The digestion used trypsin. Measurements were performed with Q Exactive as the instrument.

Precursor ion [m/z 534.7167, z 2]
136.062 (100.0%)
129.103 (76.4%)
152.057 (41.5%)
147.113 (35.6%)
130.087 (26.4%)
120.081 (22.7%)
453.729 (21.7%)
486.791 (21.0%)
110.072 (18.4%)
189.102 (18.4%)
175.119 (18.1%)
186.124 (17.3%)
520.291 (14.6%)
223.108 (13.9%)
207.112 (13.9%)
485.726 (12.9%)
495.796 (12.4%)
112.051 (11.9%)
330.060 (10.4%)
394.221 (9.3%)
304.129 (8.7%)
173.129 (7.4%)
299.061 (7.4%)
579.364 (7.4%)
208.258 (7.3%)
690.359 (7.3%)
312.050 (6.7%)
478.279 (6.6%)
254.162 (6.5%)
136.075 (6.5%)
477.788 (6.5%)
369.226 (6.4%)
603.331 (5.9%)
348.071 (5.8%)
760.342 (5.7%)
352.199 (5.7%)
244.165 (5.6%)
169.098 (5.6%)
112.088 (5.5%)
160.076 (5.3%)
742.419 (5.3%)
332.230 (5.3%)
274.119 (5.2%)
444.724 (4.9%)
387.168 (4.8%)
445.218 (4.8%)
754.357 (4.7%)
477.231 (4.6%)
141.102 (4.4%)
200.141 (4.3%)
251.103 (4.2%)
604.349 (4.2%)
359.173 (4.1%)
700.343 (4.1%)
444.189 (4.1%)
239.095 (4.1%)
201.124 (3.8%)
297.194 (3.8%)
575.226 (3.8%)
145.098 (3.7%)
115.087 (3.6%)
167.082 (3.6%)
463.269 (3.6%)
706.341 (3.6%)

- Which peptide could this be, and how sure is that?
  S(ph)FSM(ox)GMGKK - secure, 98%

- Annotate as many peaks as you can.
  120.081 is F immonium | 129.103 is y1-H2O | 130.087 is y1-NH3 | 147.113 is y1 | 304.129 is b3-H3PO4 | 332.230 is y3 | 463.269 is y4 | 485.726 is prec-H3PO4++ | 520.291 is y5 | 603.331 is y6-CH4SO | 690.359 is y7-CH4SO | 754.357 is y7